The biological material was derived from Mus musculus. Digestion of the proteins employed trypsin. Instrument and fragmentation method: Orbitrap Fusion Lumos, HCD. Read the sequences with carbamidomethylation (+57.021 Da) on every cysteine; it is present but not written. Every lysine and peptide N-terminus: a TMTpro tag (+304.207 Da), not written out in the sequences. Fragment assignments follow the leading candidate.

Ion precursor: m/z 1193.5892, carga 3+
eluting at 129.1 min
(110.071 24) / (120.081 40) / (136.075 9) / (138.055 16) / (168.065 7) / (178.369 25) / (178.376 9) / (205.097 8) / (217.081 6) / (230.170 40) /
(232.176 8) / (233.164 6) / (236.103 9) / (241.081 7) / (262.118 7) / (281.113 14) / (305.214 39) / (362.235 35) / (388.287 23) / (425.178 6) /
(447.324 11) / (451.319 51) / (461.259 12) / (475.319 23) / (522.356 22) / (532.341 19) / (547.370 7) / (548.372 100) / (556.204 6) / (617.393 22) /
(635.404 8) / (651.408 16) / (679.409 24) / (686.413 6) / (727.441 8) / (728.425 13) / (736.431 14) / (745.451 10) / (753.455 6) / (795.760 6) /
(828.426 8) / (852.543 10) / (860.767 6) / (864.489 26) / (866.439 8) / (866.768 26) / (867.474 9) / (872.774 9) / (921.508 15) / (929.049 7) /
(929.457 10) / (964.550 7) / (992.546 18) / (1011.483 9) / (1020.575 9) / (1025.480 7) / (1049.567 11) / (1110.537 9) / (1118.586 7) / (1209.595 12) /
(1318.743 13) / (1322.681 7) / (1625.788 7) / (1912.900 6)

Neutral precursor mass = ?
Multiplying (m/z − 1.00728) by 3 gives a neutral mass of 3577.746 Da.

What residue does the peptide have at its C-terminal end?
K, lysine.

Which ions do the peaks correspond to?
[(548.372, "y2"), (451.319, "y1"), (120.081, "imm F"), (305.214, "cleaved tag"), (362.235, "b1"), (864.489, "b6"), (679.409, "b4"), (110.071, "imm H"), (475.319, "b2"), (617.393, "y3-H3PO4"), (532.341, "b3"), (992.546, "b8"), (921.508, "b7"), (736.431, "b5"), (1318.743, "y9-H3PO4"), (1209.595, "b10"), (1049.567, "b9"), (447.324, "a2"), (745.451, "y4-H3PO4"), (1020.575, "y6-H3PO4"), (1110.537, "b20++"), (205.097, "int. GF"), (1322.681, "b11"), (1025.480, "b18++"), (964.550, "a8"), (262.118, "int. GFG"), (1625.788, "b14"), (1912.900, "b17"), (217.081, "int. TD"), (425.178, "int. TGEH")]

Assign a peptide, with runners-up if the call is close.
GIGFGQGAGCLSTDTGEHLGLQFQQS[+79.9663]PK, 99%

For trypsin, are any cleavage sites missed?
Count: 0.

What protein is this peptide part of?
Cysteine and glycine-rich protein 3 (Csrp3, P50462), residues 70 to 97.

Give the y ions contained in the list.
y1 and y2.